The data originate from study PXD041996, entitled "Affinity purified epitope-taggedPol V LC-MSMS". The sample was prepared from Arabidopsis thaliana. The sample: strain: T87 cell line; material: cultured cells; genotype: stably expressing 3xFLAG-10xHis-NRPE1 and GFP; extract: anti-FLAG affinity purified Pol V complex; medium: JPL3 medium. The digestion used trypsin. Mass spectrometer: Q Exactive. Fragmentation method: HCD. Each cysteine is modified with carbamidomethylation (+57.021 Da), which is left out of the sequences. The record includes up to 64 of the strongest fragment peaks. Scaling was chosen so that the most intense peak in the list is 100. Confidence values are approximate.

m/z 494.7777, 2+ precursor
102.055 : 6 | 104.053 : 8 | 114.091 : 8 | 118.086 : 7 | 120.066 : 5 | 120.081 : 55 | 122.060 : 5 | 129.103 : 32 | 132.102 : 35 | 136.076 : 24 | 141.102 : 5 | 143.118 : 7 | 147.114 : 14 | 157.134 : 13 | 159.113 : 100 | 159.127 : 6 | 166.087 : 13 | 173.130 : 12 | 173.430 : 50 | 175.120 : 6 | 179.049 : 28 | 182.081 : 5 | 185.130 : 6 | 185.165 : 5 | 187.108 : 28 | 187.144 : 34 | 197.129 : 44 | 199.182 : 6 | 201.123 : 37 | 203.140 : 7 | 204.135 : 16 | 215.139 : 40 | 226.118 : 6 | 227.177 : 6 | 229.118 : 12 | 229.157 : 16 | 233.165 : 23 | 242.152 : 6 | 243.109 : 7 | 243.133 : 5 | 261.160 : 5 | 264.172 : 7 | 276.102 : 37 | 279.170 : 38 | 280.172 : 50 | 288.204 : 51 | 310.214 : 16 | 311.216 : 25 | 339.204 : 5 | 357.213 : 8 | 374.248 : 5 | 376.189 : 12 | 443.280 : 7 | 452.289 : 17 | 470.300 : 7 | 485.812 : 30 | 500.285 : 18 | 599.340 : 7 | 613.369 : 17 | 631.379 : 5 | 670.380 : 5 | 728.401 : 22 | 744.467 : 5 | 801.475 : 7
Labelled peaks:
  120.081 imm(F)
  288.204 y2
  233.165 a2
  728.401 y6
  500.285 y4
  613.369 y5
  376.189 b3
  175.120 y1
  261.160 b2
Peptide matches: {"LFDIPDIR": "75%"}